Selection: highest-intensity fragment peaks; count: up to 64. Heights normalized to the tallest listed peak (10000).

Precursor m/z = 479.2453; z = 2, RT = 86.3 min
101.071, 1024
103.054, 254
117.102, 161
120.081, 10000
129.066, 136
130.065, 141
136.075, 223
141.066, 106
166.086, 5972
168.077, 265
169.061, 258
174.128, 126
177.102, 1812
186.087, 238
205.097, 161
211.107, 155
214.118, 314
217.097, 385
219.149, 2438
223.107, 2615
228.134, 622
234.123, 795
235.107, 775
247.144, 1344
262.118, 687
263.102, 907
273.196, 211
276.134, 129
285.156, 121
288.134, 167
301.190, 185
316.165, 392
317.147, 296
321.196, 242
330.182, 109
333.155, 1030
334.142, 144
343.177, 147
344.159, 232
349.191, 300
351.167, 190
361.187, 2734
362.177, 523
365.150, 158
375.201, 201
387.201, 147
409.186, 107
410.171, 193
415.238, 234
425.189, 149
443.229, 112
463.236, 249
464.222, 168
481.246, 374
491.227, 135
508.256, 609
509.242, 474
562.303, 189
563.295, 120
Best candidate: FVNFVQGF (near certain, 99%)
Mods: none
Elemental formula: C48H64N10O11
Calculated monoisotopic mass: 956.4756 Da
Mass error: +0.5 ppm
Explained intensity: 74%
Bonds covered: 6 of 7
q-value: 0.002
Protein: RH08962p (RpS30, Q7JYY0)
Protein positions: 129-136
Species: Drosophila melanogaster
Measured neutral mass: 956.476 Da
Order not shown by the fragments: F1-V2
Fragment matches:
166.086: y1
223.107: y2
351.167: y3
247.144: b2
361.187: b3
508.256: b4
205.097: y2-H2O
333.155: y3-H2O
334.142: y3-NH3
343.177: b3-H2O
344.159: b3-NH3
491.227: b4-NH3
219.149: a2
186.087: int QG
214.118: int VN
228.134: int VQ
234.123: int NF-CO
262.118: int NF
285.156: int VQG
375.201: int FVQ
101.071: immonium Q
120.081: immonium F

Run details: Biological source: Drosophila melanogaster. Proteolysis: trypsin. Peptides were fragmented with HCD and the spectra were recorded on Q Exactive.